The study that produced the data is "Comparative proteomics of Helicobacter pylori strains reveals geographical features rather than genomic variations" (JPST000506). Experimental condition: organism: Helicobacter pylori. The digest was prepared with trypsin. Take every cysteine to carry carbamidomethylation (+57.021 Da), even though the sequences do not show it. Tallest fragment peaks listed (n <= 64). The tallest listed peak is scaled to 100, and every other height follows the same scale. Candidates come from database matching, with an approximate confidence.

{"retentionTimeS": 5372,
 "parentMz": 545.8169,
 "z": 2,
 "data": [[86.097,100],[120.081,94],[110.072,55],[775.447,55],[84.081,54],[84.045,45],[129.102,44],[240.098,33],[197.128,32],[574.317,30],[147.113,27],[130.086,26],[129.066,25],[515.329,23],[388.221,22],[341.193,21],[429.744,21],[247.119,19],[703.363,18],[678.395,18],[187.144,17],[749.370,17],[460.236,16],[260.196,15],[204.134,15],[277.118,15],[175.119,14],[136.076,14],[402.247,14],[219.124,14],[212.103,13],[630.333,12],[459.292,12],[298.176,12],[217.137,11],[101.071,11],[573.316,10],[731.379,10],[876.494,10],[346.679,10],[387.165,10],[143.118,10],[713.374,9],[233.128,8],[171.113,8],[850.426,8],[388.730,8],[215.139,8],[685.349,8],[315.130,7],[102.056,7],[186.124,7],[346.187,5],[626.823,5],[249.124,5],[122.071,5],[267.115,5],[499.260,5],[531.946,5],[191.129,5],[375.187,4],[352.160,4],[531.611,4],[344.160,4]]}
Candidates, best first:
1) LTTPYLVQR [99%]
Mods: none
Elemental formula: C50H83N13O14
Calculated mass: 1089.6182 Da
Matched intensity: 35%
Peak annotations:
mz,ion
175.12,y1
402.25,y3
515.33,y4
678.40,y5
775.45,y6
388.22,y6++
876.49,y7
215.14,b2
429.74,y7-H2O++
197.13,b2-H2O
298.18,b3-H2O
187.14,a2
84.05,immonium Q-NH3
86.10,immonium L/I
101.07,immonium Q
136.08,immonium Y